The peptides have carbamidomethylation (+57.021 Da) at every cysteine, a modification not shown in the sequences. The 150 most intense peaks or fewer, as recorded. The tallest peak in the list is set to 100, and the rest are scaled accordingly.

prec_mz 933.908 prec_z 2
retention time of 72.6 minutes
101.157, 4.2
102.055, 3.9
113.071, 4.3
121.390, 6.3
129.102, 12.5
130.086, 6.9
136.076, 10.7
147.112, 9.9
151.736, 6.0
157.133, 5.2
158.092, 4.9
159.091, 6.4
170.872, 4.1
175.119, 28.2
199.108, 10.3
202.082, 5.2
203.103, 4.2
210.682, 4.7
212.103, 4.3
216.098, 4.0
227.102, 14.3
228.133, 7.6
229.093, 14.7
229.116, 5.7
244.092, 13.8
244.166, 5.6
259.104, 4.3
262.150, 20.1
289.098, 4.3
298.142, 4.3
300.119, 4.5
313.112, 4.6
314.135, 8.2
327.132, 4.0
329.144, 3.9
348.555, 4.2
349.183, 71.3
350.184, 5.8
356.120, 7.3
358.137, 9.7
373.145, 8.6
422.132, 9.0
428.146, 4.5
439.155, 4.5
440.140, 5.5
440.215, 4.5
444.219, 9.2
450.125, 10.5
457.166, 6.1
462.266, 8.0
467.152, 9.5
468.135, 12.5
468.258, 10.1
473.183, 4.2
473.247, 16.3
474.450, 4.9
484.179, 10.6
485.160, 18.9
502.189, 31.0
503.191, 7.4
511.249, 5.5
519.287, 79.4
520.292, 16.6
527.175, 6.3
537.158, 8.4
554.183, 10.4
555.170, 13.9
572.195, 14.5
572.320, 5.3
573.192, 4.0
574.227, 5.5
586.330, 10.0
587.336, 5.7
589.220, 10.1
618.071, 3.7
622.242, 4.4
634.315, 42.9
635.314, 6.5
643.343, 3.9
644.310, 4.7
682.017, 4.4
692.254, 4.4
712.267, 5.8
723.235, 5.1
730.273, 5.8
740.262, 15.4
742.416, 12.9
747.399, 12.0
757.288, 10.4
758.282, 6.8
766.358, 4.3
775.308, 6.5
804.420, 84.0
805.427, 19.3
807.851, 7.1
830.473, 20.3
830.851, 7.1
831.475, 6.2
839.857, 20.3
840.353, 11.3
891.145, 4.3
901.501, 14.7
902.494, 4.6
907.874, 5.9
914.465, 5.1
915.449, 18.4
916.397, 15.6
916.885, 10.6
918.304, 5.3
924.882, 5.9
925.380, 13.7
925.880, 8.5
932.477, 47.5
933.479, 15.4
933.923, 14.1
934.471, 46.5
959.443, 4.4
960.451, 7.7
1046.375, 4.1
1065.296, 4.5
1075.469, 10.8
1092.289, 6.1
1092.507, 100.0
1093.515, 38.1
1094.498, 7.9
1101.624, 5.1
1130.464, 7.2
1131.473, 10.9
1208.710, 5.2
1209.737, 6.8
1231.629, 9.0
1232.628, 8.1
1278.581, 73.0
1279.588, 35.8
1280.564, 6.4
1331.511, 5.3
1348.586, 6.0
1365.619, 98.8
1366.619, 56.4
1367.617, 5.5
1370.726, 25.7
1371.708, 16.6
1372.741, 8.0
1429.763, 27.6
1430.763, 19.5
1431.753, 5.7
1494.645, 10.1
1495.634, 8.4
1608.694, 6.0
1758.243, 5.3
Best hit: GSNNESWCQGLDGLSSR
Match confidence: 0.99
Mods: only the fixed ones | Intensity explained: 52% | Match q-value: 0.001 | Taxon: Marchantia polymorpha | Neutral mass: 1865.801 Da | Stretches of unproven order: G1-N3, C8-Q9
Marked peaks:
y1 175.119
y2 262.150
y3 349.183
y4 462.266
y5 519.287
y6 634.315
y7 747.399
y8 804.420
y10 1092.507
y11 1278.581
y12 1365.619
y14 1608.694
b3 259.104
b4 373.145
b5 502.189
b6 589.220
y1-NH3 158.092
y9-H2O 914.465
y9-NH3 915.449
y12-NH3 1348.586
b4-NH3 356.120
b5-H2O 484.179
b5-NH3 485.160
b6-NH3 572.195
b7-H2O 757.288
b8-NH3 918.304
int SN 202.082
int NE-CO 216.098
int NN 229.093
int LD 229.116
int NE 244.092
int CQ 289.098
int NNE 358.137
immonium E 102.055
immonium W 159.091
y3 iso1 350.184
b5 iso1 503.191
y5 iso1 520.292
y6 iso1 635.314
y8 iso1 805.427
y10 iso1 1093.515
y11 iso1 1279.588
y12 iso1 1366.619
y12 iso2 1367.617

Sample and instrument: The sample was prepared from Marchantia polymorpha. Sample conditions: run type: fraction series; material: thallus with rhizoids; pooled conditions: Tak-1, Tak-2, Mpfer-1, Mpmri-1; extract: strong cation exchange fractionation; fraction: SCX fraction 5. Enzyme used for proteolysis: trypsin. Measured on Q Exactive Plus (HCD).